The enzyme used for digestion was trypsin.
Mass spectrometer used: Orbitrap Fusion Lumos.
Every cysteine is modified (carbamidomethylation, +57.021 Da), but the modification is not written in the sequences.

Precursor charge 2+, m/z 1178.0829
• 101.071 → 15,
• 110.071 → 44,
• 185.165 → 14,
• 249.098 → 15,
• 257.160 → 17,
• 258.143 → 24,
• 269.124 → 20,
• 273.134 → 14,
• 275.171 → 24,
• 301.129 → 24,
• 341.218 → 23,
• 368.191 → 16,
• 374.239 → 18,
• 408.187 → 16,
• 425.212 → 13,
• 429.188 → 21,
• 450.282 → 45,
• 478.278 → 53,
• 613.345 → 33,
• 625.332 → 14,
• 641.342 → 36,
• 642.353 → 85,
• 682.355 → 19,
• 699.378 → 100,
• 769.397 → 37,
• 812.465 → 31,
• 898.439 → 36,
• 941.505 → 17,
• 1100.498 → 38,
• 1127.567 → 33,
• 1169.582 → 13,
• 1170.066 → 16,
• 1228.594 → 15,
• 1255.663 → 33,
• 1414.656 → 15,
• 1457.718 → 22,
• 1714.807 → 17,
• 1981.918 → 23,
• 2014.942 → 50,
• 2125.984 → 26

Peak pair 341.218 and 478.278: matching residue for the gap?
Measured gap 137.060 versus residue mass 137.059: a match to histidine (H).

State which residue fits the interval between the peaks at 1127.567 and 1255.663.
A gap of 128.096 fits lysine (K), residue mass 128.095.

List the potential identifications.
VLQHYQESDKGEELGPGNVQK
Certainty: 99%
Competing matches: n/a

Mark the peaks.
101.071: immonium Q | 110.071: immonium H | 185.165: a2 | 257.160: y2-H2O | 258.143: y2-NH3 | 269.124: internal-PGN | 273.134: internal-HY-CO | 275.171: y2 | 301.129: internal-HY | 341.218: b3 | 368.191: internal-PGNV | 374.239: y3 | 429.188: internal-QHY | 450.282: a4 | 478.278: b4 | 613.345: a5 | 625.332: y6-NH3 | 641.342: b5 | 642.353: y6 | 682.355: y7-NH3 | 699.378: y7 | 769.397: b6 | 812.465: y8 | 898.439: b7 | 941.505: y9 | 1100.498: b9 | 1127.567: y11 | 1228.594: b10 | 1255.663: y12 | 1414.656: b12 | 1457.718: y14 | 1714.807: y16 | 1981.918: b18 | 2014.942: y18 | 2125.984: y19-NH3

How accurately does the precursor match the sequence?
The mass error is +0.4 ppm, as the calculated m/z is 1178.0824.